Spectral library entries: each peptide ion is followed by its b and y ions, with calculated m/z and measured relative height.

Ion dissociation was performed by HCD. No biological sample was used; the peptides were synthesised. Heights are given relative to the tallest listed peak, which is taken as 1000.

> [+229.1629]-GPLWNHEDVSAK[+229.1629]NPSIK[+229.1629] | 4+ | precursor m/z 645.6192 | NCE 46
"287.192","480" [b1]
"337.226","10" [y4++]
"376.276","560" [y1]
"384.244","170" [b2]
"467.758","70" [b6++]
"489.360","170" [y2]
"497.328","1000" [b3]
"532.280","50" [b7++]
"572.876","40" [y6++]
"576.392","160" [y3]
"589.793","130" [b8++]
"608.395","50" [y7++]
"651.911","100" [y8++]
"673.445","480" [y4]
"683.408","350" [b4]
"701.445","110" [y9++]
"758.959","60" [y10++]
"787.488","120" [y5]
"797.451","510" [b5]
"823.480","40" [y11++]
"1178.579","20" [b8]

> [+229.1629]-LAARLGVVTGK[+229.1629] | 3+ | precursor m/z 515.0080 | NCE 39
"267.676","70" [y3++]
"317.210","10" [y4++]
"321.218","340" [b4++]
"343.254","200" [b1]
"376.276","150" [y1]
"377.760","20" [b5++]
"406.271","100" [b6++]
"414.291","160" [b2]
"433.297","620" [y2]
"455.805","120" [b7++]
"485.328","150" [b3]
"505.340","110" [b8++]
"529.848","40" [y8++]
"534.345","1000" [y3]
"555.863","50" [b9++]
"565.366","70" [y9++]
"584.374","50" [b10++]
"600.885","280" [y10++]
"633.413","420" [y4]
"641.430","10" [b4]
"732.482","50" [y5]
"789.503","120" [y6]
"811.535","10" [b6]
"902.587","80" [y7]
"910.604","30" [b7]
"1009.672","20" [b8]

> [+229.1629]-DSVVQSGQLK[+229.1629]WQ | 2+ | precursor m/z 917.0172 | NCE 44
"147.076","20" [y1]
"333.156","20" [y2]
"345.197","760" [b1]
"432.229","1000" [b2]
"531.298","680" [b3]
"630.366","300" [b4]
"690.414","70" [y3]
"750.943","20" [b10++]
"758.425","150" [b5]
"803.498","30" [y4]
"845.457","50" [b6]
"902.478","50" [b7]
"988.578","10" [y6]
"1030.537","80" [b8]
"1075.610","20" [y7]
"1143.621","30" [b9]

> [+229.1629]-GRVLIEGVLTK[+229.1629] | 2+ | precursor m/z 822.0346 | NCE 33
"287.192","40" [b1]
"376.276","1000" [y1]
"443.293","390" [b2]
"477.323","660" [y2]
"527.335","100" [b8++]
"542.361","110" [b3]
"583.877","90" [b9++]
"590.407","460" [y3]
"634.400","100" [b10++]
"655.445","110" [b4]
"678.942","40" [y10++]
"689.476","70" [y4]
"746.497","900" [y5]
"768.529","150" [b5]
"875.540","280" [y6]
"897.572","820" [b6]
"954.593","70" [b7]
"988.624","170" [y7]
"1053.662","180" [b8]
"1166.746","180" [b9]
"1200.776","190" [y9]
"1267.794","180" [b10]

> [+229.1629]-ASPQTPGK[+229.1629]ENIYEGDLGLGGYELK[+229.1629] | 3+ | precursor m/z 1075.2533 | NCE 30
"301.207","550" [b1]
"376.276","720" [y1]
"388.239","860" [b2]
"489.360","580" [y2]
"613.351","480" [b4]
"618.402","250" [y3]
"677.890","260" [b9++]
"714.398","590" [b5]
"734.912","540" [b10++]
"781.466","150" [y4]
"791.454","420" [b11++]
"821.930","100" [y13++]
"838.487","310" [y5]
"872.985","290" [b12++]
"895.509","890" [y6]
"937.507","490" [b13++]
"966.017","110" [b14++]
"1008.593","220" [y7]
"1023.531","1000" [b15++]
"1065.614","680" [y8]
"1080.073","250" [b16++]
"1108.584","300" [b17++]
"1165.126","180" [b18++]
"1178.698","760" [y9]
"1193.636","80" [b19++]
"1255.681","440" [y19++]
"1293.725","100" [y10]
"1306.205","120" [y20++]
"1350.747","360" [y11]
"1368.200","90" [b22++]
"1418.760","130" [y22++]
"1479.789","260" [y12]
"1642.853","230" [y13]
"1869.980","80" [y15]

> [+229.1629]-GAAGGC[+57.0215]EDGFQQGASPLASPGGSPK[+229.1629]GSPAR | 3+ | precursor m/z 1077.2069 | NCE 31
"620.354","750" [y11++]
"663.870","500" [y12++]
"804.457","1000" [y15++]
"847.973","500" [y16++]
"912.002","250" [y18++]
"947.409","1000" [b8]
"1004.430","250" [b9]
"1142.106","1000" [y22++]
"1151.499","500" [b10]
"1239.701","1000" [y11]
"1279.557","500" [b11]
"1326.733","500" [y12]
"1397.770","250" [y13]
"1607.907","500" [y15]
"1622.707","250" [b15]

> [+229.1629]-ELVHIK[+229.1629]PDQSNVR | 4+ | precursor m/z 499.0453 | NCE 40
"175.119","170" [y1]
"274.187","50" [y2]
"354.716","190" [b4++]
"359.213","340" [b1]
"393.594","50" [b6+++]
"408.204","20" [y7++]
"411.258","30" [b5++]
"464.287","20" [b8+++]
"472.297","660" [b2]
"475.262","70" [y4]
"571.365","1000" [b3]
"586.833","260" [y8++]
"589.887","50" [b6++]
"603.321","340" [y5]
"643.375","140" [y9++]
"708.424","150" [b4]
"711.904","30" [y10++]
"718.348","110" [y6]
"815.401","330" [y7]
"821.508","20" [b5]

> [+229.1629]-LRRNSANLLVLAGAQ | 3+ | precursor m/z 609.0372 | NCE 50
"147.076","961" [y1]
"218.114","141" [y2]
"275.135","26" [y3]
"328.232","38" [b3++]
"343.254","38" [b1]
"385.253","38" [b4++]
"428.769","26" [b5++]
"464.288","64" [b6++]
"521.309","1000" [b7++]
"577.851","628" [b8++]
"634.393","551" [b9++]
"655.456","26" [b3]
"683.928","205" [b10++]
"740.470","38" [b11++]
"1041.611","26" [b7]
"1154.696","26" [b8]

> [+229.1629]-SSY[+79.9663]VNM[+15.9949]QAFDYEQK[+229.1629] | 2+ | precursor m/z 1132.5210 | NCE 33
"317.202","250" [b1]
"376.276","530" [y1]
"404.234","150" [b2]
"504.334","510" [y2]
"633.377","270" [y3]
"647.264","190" [b3]
"746.332","290" [b4]
"796.440","1000" [y4]
"860.375","310" [b5]
"911.467","290" [y5]
"1007.411","80" [b6]
"1058.536","460" [y6]
"1129.573","310" [y7]
"1135.469","90" [b7]
"1206.506","70" [b8]
"1257.631","160" [y8]
"1353.575","60" [b9]
"1468.602","140" [b10]
"1518.710","50" [y10]
"1617.778","50" [y11]
"1760.708","50" [b12]

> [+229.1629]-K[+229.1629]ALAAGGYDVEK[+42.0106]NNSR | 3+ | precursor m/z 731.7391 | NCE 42
"175.119","230" [y1]
"262.151","120" [y2]
"294.218","330" [b1++]
"329.736","790" [b2++]
"376.194","100" [y3]
"386.278","1000" [b3++]
"421.797","680" [b4++]
"457.315","260" [b5++]
"485.826","230" [b6++]
"490.237","130" [y4]
"514.337","250" [b7++]
"587.428","140" [b1]
"595.869","60" [b8++]
"653.382","580" [b9++]
"658.465","100" [b2]
"660.342","250" [y5]
"702.916","60" [b10++]
"767.438","50" [b11++]
"771.549","70" [b3]
"789.385","140" [y6]
"842.586","60" [b4]
"888.453","250" [y7]
"913.624","30" [b5]
"970.645","20" [b6]
"1003.480","90" [y8]
"1010.049","20" [b15++]
"1027.666","30" [b7]
"1166.544","20" [y9]
"1223.565","30" [y10]
"1280.587","80" [y11]
"1305.757","30" [b9]
"1351.624","50" [y12]
"1422.661","40" [y13]
"1535.745","10" [y14]
"1606.782","10" [y15]

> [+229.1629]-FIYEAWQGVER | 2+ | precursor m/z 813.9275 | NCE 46
"175.119","720" [y1]
"304.162","70" [y2]
"377.239","1000" [b1]
"403.230","30" [y3]
"460.251","120" [y4]
"490.323","530" [b2]
"588.310","50" [y5]
"653.386","340" [b3]
"774.389","50" [y6]
"782.429","560" [b4]
"845.426","120" [y7]
"853.466","250" [b5]
"974.469","30" [y8]
"1039.545","10" [b6]
"1137.532","40" [y9]
"1250.616","30" [y10]

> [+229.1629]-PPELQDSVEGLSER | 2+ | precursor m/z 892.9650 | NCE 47
"175.119","1000" [y1]
"304.162","140" [y2]
"327.223","100" [b1]
"391.194","120" [y3]
"424.276","10" [b2]
"504.278","50" [y4]
"553.318","520" [b3]
"561.299","460" [y5]
"666.402","210" [b4]
"681.331","10" [y12++]
"690.342","60" [y6]
"789.410","40" [y7]
"794.461","60" [b5]
"876.442","300" [y8]
"909.488","180" [b6]
"991.469","20" [y9]
"996.520","80" [b7]
"1095.588","20" [b8]
"1119.528","10" [y10]
"1224.631","10" [b9]
"1232.612","30" [y11]
"1458.707","20" [y13]

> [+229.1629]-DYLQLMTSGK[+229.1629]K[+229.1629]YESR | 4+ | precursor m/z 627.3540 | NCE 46
"175.119","270" [y1]
"262.151","460" [y2]
"345.197","910" [b1]
"391.194","30" [y3]
"456.261","10" [y5++]
"471.614","20" [y8+++]
"508.260","1000" [b2]
"554.257","50" [y4]
"621.345","550" [b3]
"629.357","20" [y12+++]
"663.401","20" [y7++]
"706.917","30" [y8++]
"721.406","90" [y14+++]
"749.403","380" [b4]
"757.441","60" [y9++]
"822.961","50" [y10++]
"862.487","70" [b5]
"879.503","20" [y11++]
"993.528","20" [b6]
"1094.575","20" [b7]